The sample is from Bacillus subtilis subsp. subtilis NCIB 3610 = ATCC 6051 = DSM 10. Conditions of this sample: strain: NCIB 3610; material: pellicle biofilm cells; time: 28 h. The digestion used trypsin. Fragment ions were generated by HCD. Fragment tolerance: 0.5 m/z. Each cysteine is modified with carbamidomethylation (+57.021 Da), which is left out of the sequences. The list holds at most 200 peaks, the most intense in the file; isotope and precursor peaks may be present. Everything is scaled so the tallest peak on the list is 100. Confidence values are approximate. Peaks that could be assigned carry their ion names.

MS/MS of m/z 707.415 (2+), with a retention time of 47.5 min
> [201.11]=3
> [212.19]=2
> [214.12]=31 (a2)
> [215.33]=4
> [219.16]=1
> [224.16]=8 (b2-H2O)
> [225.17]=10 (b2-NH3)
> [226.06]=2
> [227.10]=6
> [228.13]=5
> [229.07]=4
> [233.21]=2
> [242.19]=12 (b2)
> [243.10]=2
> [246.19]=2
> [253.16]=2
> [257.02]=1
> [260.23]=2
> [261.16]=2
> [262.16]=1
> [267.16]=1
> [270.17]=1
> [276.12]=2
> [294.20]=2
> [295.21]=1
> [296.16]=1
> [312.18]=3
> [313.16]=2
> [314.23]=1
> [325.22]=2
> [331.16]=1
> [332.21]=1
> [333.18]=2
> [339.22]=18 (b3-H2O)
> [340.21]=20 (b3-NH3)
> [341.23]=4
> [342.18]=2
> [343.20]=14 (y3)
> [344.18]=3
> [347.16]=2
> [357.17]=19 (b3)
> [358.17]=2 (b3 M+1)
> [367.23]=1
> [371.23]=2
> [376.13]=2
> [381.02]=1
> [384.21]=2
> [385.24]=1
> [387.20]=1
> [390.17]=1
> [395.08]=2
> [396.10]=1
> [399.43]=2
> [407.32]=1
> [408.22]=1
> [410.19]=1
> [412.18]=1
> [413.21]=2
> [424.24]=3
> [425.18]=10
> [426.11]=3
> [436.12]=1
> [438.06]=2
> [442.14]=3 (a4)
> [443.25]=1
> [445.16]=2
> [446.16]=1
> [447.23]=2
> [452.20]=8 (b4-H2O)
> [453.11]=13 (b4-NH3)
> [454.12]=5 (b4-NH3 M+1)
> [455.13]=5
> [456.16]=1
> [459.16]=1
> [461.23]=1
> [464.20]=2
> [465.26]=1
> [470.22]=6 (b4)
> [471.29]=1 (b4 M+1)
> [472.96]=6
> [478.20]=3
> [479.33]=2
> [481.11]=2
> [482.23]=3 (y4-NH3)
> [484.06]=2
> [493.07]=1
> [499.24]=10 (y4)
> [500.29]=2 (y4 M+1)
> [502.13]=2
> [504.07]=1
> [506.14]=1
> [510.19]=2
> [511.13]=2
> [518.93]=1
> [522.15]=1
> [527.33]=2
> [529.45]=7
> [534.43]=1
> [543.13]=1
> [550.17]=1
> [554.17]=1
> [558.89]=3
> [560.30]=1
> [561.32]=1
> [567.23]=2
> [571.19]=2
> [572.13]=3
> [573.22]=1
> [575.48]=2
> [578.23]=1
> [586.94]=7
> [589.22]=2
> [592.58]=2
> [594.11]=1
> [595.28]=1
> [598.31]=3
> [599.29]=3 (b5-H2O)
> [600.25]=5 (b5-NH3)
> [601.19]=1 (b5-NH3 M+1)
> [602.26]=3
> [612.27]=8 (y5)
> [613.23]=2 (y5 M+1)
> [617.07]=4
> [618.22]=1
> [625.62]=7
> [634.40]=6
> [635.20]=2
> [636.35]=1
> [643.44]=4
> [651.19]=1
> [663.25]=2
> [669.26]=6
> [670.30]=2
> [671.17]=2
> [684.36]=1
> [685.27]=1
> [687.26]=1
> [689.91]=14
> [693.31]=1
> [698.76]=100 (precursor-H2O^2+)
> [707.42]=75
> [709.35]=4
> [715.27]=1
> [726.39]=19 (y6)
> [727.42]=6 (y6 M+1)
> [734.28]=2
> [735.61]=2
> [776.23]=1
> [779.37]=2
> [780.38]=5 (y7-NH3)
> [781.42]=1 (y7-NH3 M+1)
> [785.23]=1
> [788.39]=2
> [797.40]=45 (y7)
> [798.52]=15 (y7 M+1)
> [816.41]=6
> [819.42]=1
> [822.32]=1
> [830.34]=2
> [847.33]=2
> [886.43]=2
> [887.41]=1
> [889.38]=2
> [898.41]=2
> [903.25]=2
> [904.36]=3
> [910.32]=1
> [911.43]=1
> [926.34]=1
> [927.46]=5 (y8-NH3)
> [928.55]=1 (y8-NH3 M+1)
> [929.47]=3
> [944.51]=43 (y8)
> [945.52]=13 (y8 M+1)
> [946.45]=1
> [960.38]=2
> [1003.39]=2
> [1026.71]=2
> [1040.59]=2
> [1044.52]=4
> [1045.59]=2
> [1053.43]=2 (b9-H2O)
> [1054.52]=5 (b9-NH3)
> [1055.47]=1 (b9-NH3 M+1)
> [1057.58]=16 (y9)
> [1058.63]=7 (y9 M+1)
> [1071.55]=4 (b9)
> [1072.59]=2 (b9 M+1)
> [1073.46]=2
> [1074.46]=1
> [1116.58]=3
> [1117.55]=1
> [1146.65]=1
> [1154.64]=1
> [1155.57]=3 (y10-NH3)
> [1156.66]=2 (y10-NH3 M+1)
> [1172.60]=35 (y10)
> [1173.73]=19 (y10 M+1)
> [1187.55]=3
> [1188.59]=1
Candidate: QLDLFANLRPVK
Conf.: 99%
Molecular formula: C65H108N18O17; Calculated monoisotopic mass: 1412.8140 Da; Intensity explained: 57%; Bond coverage: 8 of 11; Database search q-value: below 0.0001; Species: Bacillus subtilis; Neutral mass: 1412.815 Da; Residues whose order the peaks leave open: Q1-L2, P10-K12